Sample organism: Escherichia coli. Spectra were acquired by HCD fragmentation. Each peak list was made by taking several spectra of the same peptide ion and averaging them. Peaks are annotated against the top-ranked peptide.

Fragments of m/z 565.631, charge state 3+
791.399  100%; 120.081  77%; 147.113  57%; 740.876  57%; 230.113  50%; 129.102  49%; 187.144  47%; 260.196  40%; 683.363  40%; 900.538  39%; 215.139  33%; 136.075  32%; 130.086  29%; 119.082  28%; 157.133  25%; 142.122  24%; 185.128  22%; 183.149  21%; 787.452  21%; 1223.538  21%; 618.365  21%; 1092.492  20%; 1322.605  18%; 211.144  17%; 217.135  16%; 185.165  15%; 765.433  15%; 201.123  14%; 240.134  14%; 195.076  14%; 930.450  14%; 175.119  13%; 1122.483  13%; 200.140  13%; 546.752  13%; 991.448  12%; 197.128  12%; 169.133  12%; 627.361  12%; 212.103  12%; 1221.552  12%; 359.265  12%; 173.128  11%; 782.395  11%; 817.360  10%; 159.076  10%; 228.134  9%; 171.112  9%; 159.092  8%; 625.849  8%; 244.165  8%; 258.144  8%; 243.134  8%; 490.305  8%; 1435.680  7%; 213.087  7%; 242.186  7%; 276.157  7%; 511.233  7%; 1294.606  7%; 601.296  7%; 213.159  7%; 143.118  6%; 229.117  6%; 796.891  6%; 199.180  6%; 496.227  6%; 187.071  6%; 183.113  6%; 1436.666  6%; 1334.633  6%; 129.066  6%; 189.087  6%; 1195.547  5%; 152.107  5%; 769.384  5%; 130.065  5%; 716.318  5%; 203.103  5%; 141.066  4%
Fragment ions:
y1 +K: 147.113
y2 +I: 260.196
y3 +V: 359.265
y4 +M: 490.305
y6 +GA: 618.365
y7 +F: 765.433
y11++: 625.849
y12++ +D: 683.363
y13++ +D: 740.876
y14++ +T: 791.399
b2 +IT: 215.139
b5 +DDR: 601.296
b8 +VTE: 930.450
b13: 1435.680
y1-H2O: 129.102
y1-NH3: 130.086
y2-H2O: 242.186
y14-H2O++: 782.395
b2-H2O: 197.128
a2: 187.144
int. GA: 129.066
int. VT-CO: 173.128
int. VT-H2O: 183.113
int. VI-CO: 185.165
int. VT: 201.123
int. VI: 213.159
imm. F: 120.081
b13 isotope: 1436.666
Possible sequences:
* ITDDRVTEFGAMVIK (99%)
PTMs: none; Molecular formula: C74H123N19O24S; Share of listed intensity explained: 51%; Bond coverage: 11 of 14; Protein match: Transcriptional repressor IclR (iclR, P16528); Position in protein: 247-261; Species: Escherichia coli; Order not shown by the fragments: V6-E8, G10-A11